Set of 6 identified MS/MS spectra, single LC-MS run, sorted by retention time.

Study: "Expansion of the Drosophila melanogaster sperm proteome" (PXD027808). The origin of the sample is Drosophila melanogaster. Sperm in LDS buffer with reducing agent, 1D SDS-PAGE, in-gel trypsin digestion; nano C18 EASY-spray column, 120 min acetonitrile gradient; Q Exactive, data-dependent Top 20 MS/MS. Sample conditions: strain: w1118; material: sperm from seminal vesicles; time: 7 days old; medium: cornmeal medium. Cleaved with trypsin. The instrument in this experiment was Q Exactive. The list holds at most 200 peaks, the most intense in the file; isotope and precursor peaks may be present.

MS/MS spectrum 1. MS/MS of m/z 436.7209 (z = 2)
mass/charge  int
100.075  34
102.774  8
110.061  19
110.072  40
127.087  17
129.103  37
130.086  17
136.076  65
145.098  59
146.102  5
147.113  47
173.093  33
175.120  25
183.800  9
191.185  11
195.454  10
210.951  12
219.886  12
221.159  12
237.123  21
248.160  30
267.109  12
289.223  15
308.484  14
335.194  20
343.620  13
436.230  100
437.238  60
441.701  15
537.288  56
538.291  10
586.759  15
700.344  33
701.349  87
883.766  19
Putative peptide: ATYTTSTK (confidence 0.99)
Identified fragments:
  147.113 y1
  248.160 y2
  335.194 y3
  537.288 y5
  700.344 y6
  173.093 b2
  129.103 y1-H2O
  130.086 y1-NH3
  145.098 a2
  136.076 imm(Y)
  146.102 a2 iso1
  538.291 y5 iso1

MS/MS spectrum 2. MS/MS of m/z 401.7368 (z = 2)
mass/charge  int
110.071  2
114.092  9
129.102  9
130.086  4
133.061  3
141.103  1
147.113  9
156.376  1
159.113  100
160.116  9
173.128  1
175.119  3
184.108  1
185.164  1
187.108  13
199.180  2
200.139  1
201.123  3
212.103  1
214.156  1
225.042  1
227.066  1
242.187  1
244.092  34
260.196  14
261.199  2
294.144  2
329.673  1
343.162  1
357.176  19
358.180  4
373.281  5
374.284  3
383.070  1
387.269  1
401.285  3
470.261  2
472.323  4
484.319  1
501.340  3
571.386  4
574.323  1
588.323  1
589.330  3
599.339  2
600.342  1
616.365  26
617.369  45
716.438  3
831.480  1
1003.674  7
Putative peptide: SVDQILK (confidence 0.99)
Identified fragments:
  147.113 y1
  260.196 y2
  373.281 y3
  501.340 y4
  616.365 y5
  187.108 b2
  129.102 y1-H2O
  130.086 y1-NH3
  242.187 y2-H2O
  599.339 y5-NH3
  159.113 a2
  244.092 int. DQ
  343.162 int. VDQ
  357.176 int. DQI
  470.261 int. DQIL
  160.116 a2 iso1
  261.199 y2 iso1
  358.180 int. DQI iso1
  374.284 y3 iso1
  600.342 y5-NH3 iso1

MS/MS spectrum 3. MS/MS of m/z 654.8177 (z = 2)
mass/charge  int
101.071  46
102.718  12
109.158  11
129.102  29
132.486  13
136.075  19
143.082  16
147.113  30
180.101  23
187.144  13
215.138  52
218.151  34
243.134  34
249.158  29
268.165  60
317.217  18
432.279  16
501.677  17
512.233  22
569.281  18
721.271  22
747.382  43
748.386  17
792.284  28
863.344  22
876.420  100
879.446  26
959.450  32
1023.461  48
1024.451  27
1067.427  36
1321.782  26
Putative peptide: ATIM(+15.99)ENMANVAK (confidence 0.99)
Identified fragments:
  147.113 y1
  218.151 y2
  317.217 y3
  747.382 y7
  876.420 y8
  1023.461 y9
  512.233 y9++
  129.102 y1-H2O
  268.165 b3-H2O
  748.386 y7 iso1

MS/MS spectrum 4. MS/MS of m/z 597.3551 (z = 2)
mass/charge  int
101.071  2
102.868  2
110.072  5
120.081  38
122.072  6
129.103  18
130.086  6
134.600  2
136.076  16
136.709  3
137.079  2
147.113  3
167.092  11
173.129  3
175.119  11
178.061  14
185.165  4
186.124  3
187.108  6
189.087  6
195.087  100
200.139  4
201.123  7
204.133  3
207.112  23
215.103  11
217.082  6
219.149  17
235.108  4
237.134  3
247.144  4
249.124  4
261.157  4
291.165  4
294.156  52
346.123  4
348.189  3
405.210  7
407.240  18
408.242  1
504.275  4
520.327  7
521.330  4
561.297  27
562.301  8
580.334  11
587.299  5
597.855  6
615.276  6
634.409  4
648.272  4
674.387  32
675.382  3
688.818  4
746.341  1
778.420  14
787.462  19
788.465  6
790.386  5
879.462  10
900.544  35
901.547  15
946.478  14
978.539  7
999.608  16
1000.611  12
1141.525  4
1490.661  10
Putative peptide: GHVLLIGVGGSGK (confidence 0.99)
Identified fragments:
  147.113 y1
  204.133 y2
  291.165 y3
  348.189 y4
  405.210 y5
  504.275 y6
  561.297 y7
  674.387 y8
  787.462 y9
  900.544 y10
  999.608 y11
  195.087 b2
  294.156 b3
  407.240 b4
  520.327 b5
  129.103 y1-H2O
  130.086 y1-NH3
  186.124 y2-H2O
  187.108 y2-NH3
  167.092 a2
  237.134 int. HV
  110.072 imm(H)
  408.242 b4 iso1
  521.330 b5 iso1
  562.301 y7 iso1
  788.465 y9 iso1
  901.547 y10 iso1
  1000.611 y11 iso1

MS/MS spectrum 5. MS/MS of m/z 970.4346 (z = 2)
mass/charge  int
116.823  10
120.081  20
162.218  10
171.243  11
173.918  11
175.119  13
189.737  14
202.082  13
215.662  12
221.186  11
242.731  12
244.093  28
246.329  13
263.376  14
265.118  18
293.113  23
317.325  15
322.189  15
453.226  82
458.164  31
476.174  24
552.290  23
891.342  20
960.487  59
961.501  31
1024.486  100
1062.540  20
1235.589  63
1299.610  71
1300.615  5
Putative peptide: EYNSFSSTPM(+15.99)DLVMFR (confidence 0.90)
Identified fragments:
  175.119 y1
  322.189 y2
  453.226 y3
  552.290 y4
  1024.486 y8
  1299.610 y11
  293.113 b2
  476.174 b4-H2O
  265.118 a2
  202.082 int. NS
  120.081 imm(F)
  1300.615 y11 iso1

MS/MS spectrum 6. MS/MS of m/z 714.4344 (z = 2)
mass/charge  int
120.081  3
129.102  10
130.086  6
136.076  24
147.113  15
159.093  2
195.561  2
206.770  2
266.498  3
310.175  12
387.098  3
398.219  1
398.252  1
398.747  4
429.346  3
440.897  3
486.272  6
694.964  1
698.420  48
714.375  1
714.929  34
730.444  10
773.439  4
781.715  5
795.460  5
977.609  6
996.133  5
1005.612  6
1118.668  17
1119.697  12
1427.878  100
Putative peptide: RITDLVPPLLYK (confidence 0.99)
Identified fragments:
  147.113 y1
  310.175 y2
  730.444 y6
  486.272 b4
  698.420 b6
  795.460 b7
  1005.612 b9
  129.102 y1-H2O
  130.086 y1-NH3
  977.609 a9
  136.076 imm(Y)